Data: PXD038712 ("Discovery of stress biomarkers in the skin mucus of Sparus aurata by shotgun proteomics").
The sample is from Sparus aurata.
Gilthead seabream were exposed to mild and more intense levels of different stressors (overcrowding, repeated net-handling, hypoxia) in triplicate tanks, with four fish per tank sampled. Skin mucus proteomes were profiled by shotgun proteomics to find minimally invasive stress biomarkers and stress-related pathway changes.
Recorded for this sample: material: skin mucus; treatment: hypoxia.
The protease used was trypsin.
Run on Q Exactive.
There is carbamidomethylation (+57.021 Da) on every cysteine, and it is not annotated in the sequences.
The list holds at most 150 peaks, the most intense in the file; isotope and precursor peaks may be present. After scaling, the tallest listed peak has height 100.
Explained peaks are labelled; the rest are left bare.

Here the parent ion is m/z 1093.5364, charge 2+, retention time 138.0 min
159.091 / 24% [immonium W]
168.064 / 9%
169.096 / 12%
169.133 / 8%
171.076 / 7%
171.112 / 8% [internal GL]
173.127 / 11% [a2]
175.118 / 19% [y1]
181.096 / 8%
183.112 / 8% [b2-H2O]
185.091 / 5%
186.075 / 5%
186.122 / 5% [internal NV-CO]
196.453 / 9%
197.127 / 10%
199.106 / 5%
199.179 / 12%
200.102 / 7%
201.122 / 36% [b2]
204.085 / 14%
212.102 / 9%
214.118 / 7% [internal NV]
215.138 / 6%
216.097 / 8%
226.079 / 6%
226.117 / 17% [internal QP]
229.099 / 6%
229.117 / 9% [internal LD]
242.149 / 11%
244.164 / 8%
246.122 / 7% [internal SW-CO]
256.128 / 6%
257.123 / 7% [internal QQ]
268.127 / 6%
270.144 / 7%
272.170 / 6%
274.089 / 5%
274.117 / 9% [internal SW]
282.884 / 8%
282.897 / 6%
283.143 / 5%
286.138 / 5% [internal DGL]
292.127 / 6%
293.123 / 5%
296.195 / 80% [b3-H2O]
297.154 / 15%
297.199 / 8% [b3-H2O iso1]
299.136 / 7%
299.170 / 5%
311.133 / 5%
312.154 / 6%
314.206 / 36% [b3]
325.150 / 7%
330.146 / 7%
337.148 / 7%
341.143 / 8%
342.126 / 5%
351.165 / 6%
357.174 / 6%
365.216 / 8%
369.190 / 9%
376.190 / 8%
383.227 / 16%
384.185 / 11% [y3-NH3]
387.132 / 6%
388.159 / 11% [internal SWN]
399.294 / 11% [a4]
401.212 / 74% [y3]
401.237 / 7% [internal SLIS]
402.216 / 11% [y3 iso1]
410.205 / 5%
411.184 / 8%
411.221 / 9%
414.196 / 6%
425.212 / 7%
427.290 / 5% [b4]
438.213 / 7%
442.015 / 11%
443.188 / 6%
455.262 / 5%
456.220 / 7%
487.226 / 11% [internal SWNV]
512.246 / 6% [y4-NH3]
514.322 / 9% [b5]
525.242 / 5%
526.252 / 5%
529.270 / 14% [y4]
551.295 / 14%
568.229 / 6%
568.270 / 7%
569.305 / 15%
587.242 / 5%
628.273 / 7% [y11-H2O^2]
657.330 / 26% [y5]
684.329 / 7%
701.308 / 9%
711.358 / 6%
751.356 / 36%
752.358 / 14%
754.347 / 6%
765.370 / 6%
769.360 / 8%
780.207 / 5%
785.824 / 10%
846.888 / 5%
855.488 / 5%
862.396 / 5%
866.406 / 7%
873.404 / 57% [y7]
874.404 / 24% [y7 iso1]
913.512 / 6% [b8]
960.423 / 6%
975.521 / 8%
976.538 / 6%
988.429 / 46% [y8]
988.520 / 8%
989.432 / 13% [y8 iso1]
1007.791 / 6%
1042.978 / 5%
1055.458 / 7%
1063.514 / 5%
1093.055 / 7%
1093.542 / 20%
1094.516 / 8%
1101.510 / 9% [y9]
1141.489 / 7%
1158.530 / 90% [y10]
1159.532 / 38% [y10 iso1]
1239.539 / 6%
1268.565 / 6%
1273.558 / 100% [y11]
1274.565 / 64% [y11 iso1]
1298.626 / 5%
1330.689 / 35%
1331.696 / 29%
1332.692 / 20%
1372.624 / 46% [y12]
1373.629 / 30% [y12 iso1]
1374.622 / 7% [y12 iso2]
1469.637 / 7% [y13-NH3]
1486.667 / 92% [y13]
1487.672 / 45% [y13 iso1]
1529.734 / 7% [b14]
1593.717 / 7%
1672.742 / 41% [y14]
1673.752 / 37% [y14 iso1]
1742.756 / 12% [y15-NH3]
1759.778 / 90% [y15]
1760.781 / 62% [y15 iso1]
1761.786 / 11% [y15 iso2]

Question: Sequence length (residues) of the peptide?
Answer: It has 19 residues.

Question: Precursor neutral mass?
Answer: 2185.058 Da, obtained as 2 × (m/z − 1.00728).

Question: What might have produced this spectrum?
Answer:
- LSLISWNVDGLDSEQQPER [0.99]

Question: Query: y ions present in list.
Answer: y1, y3, y4, y5, y7, y8, y9, y10, y11, y12, y13, y14 and y15.

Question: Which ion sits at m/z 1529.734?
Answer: m/z: 1529.734 | Ion: b14 | Description: the first 14 residues (LSLISWNVDGLDSE), charge 1+